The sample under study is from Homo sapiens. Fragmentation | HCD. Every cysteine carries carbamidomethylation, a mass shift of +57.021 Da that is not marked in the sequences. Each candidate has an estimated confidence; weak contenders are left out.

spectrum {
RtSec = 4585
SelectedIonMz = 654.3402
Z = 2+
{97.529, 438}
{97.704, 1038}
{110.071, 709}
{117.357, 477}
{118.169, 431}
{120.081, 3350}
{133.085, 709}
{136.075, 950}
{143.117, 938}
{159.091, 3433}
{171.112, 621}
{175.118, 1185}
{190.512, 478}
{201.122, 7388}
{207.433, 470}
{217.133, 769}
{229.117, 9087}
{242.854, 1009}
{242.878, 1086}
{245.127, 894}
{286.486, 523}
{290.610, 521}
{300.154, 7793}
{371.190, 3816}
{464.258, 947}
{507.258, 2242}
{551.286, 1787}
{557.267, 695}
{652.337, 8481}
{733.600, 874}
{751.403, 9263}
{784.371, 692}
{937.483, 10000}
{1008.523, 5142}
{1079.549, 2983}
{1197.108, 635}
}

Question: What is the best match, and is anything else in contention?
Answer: DLAAWVTSFAAR [almost certain]

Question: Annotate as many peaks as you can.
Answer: 175.118: y1; 464.258: y4; 551.286: y5; 652.337: y6; 751.403: y7; 937.483: y8; 1008.523: y9; 1079.549: y10; 229.117: b2; 300.154: b3; 371.190: b4; 557.267: b5; 201.122: a2; 120.081: immonium F; 159.091: immonium W

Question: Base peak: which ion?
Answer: The annotation at m/z 937.483 is y8, which stands for the last 8 residues (WVTSFAAR), charge 1+.